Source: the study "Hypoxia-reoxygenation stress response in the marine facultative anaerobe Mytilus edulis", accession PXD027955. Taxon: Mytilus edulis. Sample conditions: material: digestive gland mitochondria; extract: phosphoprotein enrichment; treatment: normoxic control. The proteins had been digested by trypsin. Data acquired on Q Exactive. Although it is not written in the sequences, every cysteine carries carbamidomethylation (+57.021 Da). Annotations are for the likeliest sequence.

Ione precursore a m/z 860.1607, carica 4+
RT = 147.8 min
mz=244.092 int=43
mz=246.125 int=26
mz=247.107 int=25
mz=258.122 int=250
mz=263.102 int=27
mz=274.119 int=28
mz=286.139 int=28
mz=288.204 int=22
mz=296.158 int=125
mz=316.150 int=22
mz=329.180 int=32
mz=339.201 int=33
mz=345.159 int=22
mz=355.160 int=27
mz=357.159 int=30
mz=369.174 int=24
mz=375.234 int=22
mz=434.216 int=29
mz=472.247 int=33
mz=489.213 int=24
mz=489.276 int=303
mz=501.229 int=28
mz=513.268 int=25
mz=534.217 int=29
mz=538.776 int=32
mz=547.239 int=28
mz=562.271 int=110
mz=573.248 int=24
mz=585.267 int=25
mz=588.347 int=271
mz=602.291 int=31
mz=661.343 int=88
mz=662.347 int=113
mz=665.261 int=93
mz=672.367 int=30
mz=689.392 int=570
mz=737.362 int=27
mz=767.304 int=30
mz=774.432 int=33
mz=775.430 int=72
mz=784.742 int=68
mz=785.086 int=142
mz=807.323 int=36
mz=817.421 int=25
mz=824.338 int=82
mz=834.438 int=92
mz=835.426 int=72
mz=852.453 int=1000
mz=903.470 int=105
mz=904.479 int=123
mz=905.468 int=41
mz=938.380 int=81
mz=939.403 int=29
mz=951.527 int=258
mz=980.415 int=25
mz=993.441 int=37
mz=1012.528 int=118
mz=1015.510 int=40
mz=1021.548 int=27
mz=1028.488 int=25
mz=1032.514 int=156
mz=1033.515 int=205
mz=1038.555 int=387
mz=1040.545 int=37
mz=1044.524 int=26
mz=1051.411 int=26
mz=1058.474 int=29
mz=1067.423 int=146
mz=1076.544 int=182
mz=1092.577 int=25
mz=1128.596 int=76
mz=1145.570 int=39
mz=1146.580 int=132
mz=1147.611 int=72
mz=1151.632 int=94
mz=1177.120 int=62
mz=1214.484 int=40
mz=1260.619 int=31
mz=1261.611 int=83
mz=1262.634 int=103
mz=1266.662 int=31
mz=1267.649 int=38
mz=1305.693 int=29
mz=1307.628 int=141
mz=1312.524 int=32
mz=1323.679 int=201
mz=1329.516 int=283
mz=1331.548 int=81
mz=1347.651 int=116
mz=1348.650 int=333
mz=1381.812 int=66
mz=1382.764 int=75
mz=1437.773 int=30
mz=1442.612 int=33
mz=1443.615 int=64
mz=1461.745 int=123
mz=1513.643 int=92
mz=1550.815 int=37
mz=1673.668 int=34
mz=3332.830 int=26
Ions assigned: {"288.204": "y2", "375.234": "y3", "489.276": "y4", "588.347": "y5", "689.392": "y6", "852.453": "y7", "951.527": "y8", "1038.555": "y9", "1151.632": "y10", "1266.662": "y11", "1323.679": "y12", "662.347": "y12++", "1550.815": "y14", "1307.628": "y23++", "547.239": "b5", "274.119": "b5++", "824.338": "b7", "938.380": "b8", "1067.423": "b9", "534.217": "b9++", "1214.484": "b10", "1329.516": "b11", "665.261": "b11++", "1442.612": "b12", "1513.643": "b13", "1673.668": "b14", "472.247": "y4-NH3", "672.367": "y6-NH3", "834.438": "y7-H2O", "835.426": "y7-NH3", "1305.693": "y12-H2O", "817.421": "y15-H2O++", "286.139": "b3-NH3", "807.323": "b7-NH3", "244.092": "internal EN", "263.102": "internal FD", "316.150": "internal DLS", "329.180": "internal LTN", "345.159": "internal IAC", "489.213": "internal CLTN"}
Possible identities:
  SKSDENYNEFDIACLTNLGDLSVYTVNSLR - secure
Molecular formula: C147H229N39O54S
Error: +1.3 ppm
Matched intensity: 54%
Backbone bonds with an ion: 21 of 29
Measured neutral mass: 3436.614 Da